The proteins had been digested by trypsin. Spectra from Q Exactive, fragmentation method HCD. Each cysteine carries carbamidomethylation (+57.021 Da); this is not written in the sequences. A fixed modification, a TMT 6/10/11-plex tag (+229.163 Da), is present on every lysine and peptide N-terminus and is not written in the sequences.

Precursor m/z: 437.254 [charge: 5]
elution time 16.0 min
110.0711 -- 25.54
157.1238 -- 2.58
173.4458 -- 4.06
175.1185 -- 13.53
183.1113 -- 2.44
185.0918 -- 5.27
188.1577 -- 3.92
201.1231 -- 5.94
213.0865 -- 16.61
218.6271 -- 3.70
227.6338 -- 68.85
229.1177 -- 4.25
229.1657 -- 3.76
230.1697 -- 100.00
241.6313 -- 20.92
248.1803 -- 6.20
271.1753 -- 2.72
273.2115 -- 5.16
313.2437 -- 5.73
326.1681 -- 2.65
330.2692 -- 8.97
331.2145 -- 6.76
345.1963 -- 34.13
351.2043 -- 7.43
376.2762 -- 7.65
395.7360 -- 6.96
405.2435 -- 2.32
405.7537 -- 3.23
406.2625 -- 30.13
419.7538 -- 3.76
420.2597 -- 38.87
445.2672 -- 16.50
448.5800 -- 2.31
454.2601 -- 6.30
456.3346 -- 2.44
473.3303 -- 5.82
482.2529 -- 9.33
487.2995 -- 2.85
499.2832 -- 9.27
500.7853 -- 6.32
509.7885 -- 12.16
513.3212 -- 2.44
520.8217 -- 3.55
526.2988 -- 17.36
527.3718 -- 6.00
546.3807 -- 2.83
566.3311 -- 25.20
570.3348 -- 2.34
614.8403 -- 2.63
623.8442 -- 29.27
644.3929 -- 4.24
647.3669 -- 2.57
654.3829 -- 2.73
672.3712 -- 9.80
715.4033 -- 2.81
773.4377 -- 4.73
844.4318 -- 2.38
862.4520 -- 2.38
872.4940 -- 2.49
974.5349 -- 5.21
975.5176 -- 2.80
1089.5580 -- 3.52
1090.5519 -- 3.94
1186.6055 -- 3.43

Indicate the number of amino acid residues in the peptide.
Peptide length = 12 residues.

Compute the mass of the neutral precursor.
A neutral mass of 2181.234 Da follows from (m/z − 1.00728) × 5.

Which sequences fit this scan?
DHKPDLEVEKER
How sure: very strong
Not ruled out: none

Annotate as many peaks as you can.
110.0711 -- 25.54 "H immonium"
157.1238 -- 2.58 "unknown"
173.4458 -- 4.06 "unknown"
175.1185 -- 13.53 "y1"
183.1113 -- 2.44 "unknown"
185.0918 -- 5.27 "int PD-CO"
188.1577 -- 3.92 "unknown"
201.1231 -- 5.94 "int DL-CO"
213.0865 -- 16.61 "int PD"
218.6271 -- 3.70 "unknown"
227.6338 -- 68.85 "unknown"
229.1177 -- 4.25 "int DL"
229.1657 -- 3.76 "unknown"
230.1697 -- 100.00 "cleaved tag"
241.6313 -- 20.92 "b2²⁺"
248.1803 -- 6.20 "unknown"
271.1753 -- 2.72 "unknown"
273.2115 -- 5.16 "unknown"
313.2437 -- 5.73 "unknown"
326.1681 -- 2.65 "int PDL"
330.2692 -- 8.97 "unknown"
331.2145 -- 6.76 "y3²⁺"
345.1963 -- 34.13 "b1"
351.2043 -- 7.43 "b5³⁺"
376.2762 -- 7.65 "unknown"
395.7360 -- 6.96 "y4²⁺"
405.2435 -- 2.32 "unknown"
405.7537 -- 3.23 "unknown"
406.2625 -- 30.13 "unknown"
419.7538 -- 3.76 "unknown"
420.2597 -- 38.87 "b3²⁺"
445.2672 -- 16.50 "y5²⁺"
448.5800 -- 2.31 "y9³⁺"
454.2601 -- 6.30 "a2"
456.3346 -- 2.44 "unknown"
473.3303 -- 5.82 "unknown"
482.2529 -- 9.33 "b2"
487.2995 -- 2.85 "unknown"
499.2832 -- 9.27 "unknown"
500.7853 -- 6.32 "y6-H2O²⁺"
509.7885 -- 12.16 "y6²⁺"
513.3212 -- 2.44 "unknown"
520.8217 -- 3.55 "unknown"
526.2988 -- 17.36 "b5²⁺"
527.3718 -- 6.00 "unknown"
546.3807 -- 2.83 "unknown"
566.3311 -- 25.20 "y7²⁺"
570.3348 -- 2.34 "unknown"
614.8403 -- 2.63 "y8-H2O²⁺"
623.8442 -- 29.27 "y8²⁺"
644.3929 -- 4.24 "y3-NH3"
647.3669 -- 2.57 "b7²⁺"
654.3829 -- 2.73 "unknown"
672.3712 -- 9.80 "y9²⁺"
715.4033 -- 2.81 "unknown"
773.4377 -- 4.73 "y4-NH3"
844.4318 -- 2.38 "unknown"
862.4520 -- 2.38 "unknown"
872.4940 -- 2.49 "y5-NH3"
974.5349 -- 5.21 "unknown"
975.5176 -- 2.80 "unknown"
1089.5580 -- 3.52 "unknown"
1090.5519 -- 3.94 "unknown"
1186.6055 -- 3.43 "unknown"